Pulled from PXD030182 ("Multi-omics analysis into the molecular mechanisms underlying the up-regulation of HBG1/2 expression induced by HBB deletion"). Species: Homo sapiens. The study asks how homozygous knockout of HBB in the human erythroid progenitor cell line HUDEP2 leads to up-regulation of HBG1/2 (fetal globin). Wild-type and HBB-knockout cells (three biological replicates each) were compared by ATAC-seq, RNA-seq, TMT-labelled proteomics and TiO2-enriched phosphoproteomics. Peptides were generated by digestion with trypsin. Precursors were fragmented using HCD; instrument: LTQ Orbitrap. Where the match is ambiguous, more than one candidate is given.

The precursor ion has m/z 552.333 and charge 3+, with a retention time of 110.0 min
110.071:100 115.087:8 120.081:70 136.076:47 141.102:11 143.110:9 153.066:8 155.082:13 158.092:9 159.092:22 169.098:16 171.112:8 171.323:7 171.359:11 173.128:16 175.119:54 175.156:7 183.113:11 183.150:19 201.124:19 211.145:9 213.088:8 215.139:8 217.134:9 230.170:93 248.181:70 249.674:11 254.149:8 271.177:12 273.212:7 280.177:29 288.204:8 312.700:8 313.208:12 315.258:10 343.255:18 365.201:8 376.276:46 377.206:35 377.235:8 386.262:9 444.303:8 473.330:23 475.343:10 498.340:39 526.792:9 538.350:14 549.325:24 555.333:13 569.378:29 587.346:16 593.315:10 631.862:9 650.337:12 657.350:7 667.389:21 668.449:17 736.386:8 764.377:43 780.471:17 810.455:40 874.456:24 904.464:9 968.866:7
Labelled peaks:
y1 175.12
y2 288.20
y4 498.34
y4²⁺ 249.67
y5 569.38
y6 668.45
b1 377.21
b3 587.35
b6 874.46
y1-NH3 158.09
y2-NH3 271.18
b6-CH4SO 810.46
tag ion 230.17
Proposed sequence: [TMT6plex]-M[Oxidation]PITADLVAPILR
Estimated probability: 99%
Modified residues: a TMT 6/10/11-plex tag on the N-terminus and oxidation on M1
Backbone bonds with an ion: 8 of 12
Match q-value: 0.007
Source protein: Dual E2 ubiquitin-conjugating enzyme/E3 ubiquitin-protein ligase BIRC6 (BIRC6, Q9NR09)
Protein's organism: Homo sapiens